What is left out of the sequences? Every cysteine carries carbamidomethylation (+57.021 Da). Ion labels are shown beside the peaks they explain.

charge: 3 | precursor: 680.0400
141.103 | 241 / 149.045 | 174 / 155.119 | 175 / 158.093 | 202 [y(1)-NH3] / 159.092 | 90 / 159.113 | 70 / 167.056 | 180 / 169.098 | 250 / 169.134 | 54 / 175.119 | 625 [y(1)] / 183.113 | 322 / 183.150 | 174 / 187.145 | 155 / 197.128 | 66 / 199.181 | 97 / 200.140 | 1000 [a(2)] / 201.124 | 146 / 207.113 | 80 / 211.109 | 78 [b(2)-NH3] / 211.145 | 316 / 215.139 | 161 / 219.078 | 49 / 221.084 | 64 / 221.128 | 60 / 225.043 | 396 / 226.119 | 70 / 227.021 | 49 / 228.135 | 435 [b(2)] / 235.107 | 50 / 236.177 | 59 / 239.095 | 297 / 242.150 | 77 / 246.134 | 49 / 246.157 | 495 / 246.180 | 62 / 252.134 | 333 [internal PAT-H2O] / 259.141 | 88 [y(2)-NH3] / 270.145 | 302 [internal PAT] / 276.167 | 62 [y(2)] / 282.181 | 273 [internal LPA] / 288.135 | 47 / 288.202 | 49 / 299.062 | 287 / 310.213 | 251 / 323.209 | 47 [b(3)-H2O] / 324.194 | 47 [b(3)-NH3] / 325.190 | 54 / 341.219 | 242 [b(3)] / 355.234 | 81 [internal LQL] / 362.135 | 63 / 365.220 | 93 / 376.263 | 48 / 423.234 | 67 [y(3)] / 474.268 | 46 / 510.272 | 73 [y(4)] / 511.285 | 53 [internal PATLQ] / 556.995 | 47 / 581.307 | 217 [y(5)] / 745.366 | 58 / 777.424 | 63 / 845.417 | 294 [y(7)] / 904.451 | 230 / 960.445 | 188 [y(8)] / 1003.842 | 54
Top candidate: NLLPATLQLIDTYASFTR selected as M+1, 0.90
Modified residues: none
Molecular formula: C93H149N23O28
Calculated mass: 2036.0942 Da
Intensity explained: 44%
Protein's organism: Homo sapiens

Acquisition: Organism(s): Homo sapiens. Sample details: material: urinary exosomes. Enzyme: trypsin. These are HCD spectra.